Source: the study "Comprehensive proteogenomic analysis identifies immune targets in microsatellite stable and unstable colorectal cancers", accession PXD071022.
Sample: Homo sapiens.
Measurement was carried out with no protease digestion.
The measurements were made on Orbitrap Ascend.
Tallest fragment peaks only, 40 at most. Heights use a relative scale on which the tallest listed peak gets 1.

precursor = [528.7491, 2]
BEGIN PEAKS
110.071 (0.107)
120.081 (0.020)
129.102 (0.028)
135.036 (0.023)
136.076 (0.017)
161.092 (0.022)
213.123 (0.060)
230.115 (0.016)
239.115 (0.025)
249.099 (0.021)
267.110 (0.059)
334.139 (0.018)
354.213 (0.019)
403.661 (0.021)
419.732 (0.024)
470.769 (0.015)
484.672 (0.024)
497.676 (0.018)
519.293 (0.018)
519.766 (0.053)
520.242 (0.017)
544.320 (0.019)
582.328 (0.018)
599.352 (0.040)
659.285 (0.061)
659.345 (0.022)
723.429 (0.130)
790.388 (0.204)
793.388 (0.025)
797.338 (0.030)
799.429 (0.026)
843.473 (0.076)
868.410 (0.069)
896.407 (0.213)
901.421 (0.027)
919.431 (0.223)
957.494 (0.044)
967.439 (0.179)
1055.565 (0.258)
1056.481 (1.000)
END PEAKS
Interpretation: HEMDRQVAA, 99%
Calculated monoisotopic mass: 1055.4818 Da
Backbone bonds with an ion: 7 of 8
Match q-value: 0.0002
Organism: Homo sapiens
Neutral mass: 1055.484 Da
Peak assignments: y2 at 161.092 | y5 at 544.320 | y6 at 659.345 | y7 at 790.388 | y8 at 919.431 | b2 at 267.110 | b6 at 797.338 | b7 at 896.407 | b8 at 967.439 | y8-H2O at 901.421 | b2-H2O at 249.099 | a2 at 239.115 | a7 at 868.410 | immonium H at 110.071